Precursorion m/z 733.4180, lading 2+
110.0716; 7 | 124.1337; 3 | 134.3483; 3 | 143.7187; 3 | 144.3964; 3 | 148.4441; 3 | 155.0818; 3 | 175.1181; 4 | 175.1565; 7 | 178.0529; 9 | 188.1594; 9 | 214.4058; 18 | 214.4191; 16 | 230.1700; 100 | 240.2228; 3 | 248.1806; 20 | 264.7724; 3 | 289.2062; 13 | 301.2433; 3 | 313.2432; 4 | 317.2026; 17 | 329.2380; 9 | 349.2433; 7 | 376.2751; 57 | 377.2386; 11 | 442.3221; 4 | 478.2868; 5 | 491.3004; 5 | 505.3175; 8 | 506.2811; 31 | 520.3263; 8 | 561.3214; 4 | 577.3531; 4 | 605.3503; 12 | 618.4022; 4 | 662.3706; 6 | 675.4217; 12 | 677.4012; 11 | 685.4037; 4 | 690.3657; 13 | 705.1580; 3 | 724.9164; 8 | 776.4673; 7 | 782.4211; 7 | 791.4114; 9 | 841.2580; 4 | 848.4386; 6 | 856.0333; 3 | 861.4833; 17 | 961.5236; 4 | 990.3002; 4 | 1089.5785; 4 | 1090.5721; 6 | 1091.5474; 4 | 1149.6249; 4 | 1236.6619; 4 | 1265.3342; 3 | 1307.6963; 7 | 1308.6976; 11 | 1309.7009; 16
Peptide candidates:
- (+229.16)-FEVGEGIEK(+229.16) - 0.99
Mods: a TMT 6/10/11-plex tag on the N-terminus and a TMT 6/10/11-plex tag on K9
Formula: C61[13C]8H110N12[15N]2O20
Mass error: -1.1 ppm
Explained intensity: 50%
Bond coverage: 8 of 8
Order not fixed by the main ion series: none
Interpreted peaks:
| m/z | ion |
|---|---|
| 230.17 | tag ion |
| 376.28 | y1+ |
| 506.28 | b2+ |
| 861.48 | y6+ |
| 675.42 | y4+ |
| 605.35 | b3+ |
| 377.24 | b1+ |
| 791.41 | b5+ |
| 505.32 | y2+ |
| 349.24 | a1+ |
| 1090.57 | b8+ |
| 662.37 | b4+ |
| 848.44 | b6+ |
| 478.29 | a2+ |
| 577.35 | a3+ |
| 961.52 | b7+ |
| 618.40 | y3+ |

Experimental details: Proteins were digested with trypsin.